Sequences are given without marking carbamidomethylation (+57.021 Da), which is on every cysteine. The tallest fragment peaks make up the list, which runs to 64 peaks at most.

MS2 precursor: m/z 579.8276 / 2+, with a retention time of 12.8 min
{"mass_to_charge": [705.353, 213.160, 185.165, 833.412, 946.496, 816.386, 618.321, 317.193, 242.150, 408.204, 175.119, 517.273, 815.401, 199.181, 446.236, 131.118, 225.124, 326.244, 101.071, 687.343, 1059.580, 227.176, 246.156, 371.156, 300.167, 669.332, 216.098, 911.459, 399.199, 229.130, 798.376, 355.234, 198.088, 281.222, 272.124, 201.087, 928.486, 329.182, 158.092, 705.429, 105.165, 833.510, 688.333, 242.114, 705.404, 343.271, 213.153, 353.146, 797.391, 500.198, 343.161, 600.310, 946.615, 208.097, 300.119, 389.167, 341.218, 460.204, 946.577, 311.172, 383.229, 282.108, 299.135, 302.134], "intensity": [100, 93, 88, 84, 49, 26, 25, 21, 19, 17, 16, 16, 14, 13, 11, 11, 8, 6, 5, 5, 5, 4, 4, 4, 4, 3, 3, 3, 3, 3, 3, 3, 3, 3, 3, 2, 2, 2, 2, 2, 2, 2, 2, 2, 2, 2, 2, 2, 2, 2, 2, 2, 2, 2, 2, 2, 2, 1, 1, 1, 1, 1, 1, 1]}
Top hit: VLIQSTAEAAR (prob. 0.99)
Intensity explained: 90%
Specificity: one end was not made by the enzyme
Peak labels: Q immonium 101.071 | y1-NH3 158.092 | y1 175.119 | a2 185.165 | int QS-H2O 198.088 | int LI-CO 199.181 | int AE 201.087 | b2 213.160 | int QS 216.098 | int LI 227.176 | y2-NH3 229.130 | int IQ 242.150 | y2 246.156 | int AEA 272.124 | y3-NH3 300.167 | int TAE 302.134 | int IQS-H2O 311.172 | y3 317.193 | b3 326.244 | int IQS 329.182 | int AEAA 343.161 | int LIQ 355.234 | int STAE 389.167 | y8-H2O^2+ 408.204 | y4 446.236 | y5 517.273 | y6-H2O 600.310 | y6 618.321 | y7-H2O 687.343 | y7-NH3 688.333 | y7 705.353 | y8-H2O 815.401 | y8-NH3 816.386 | y8 833.412 | y9-H2O 928.486 | y9 946.496 | y10 1059.580

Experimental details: The origin of the sample is Momordica cochinchinensis. The sample: material: seed; extract: purified legumain fraction, SDS-PAGE gel band. The protease used was trypsin. How were the spectra acquired? On LTQ Orbitrap Elite, using HCD.